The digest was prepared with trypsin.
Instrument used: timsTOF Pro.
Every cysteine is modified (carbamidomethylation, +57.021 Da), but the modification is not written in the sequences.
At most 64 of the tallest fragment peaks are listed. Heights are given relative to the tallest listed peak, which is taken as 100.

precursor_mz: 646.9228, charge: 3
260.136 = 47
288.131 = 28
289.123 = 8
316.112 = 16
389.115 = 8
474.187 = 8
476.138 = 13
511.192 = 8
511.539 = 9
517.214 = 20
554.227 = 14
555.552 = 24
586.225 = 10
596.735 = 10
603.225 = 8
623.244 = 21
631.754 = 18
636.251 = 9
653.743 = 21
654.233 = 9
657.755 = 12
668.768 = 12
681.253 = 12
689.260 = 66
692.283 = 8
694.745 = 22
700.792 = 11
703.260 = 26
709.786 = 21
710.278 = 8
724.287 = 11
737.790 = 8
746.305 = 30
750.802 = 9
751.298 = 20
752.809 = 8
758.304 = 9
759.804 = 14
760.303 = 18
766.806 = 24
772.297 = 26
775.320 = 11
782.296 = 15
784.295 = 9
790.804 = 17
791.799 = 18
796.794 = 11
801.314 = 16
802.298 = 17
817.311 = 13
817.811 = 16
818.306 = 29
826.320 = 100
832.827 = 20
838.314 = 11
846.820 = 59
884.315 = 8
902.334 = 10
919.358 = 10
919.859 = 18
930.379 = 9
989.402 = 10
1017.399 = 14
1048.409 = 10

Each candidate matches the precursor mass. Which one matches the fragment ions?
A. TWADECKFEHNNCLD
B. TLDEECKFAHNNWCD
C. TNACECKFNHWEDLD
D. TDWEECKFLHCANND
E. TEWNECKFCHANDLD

Answer: A

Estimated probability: 99%
Peak assignments: 260.14 a2, 288.13 b2, 316.11 ADE internal, 476.14 ADEC internal, 668.77 y10++, 709.79 b11++, 724.29 y11-H2O++, 766.81 b12++, 772.30 y6, 790.80 y12++, 817.31 y13-H2O++, 817.81 y13-NH3++, 818.31 y13-NH3++ M+1, 826.32 y13++, 838.31 b13-NH3++, 846.82 b13++, 884.32 y7-NH3, 919.36 y14++, 919.86 y14++ M+1, 1048.41 y8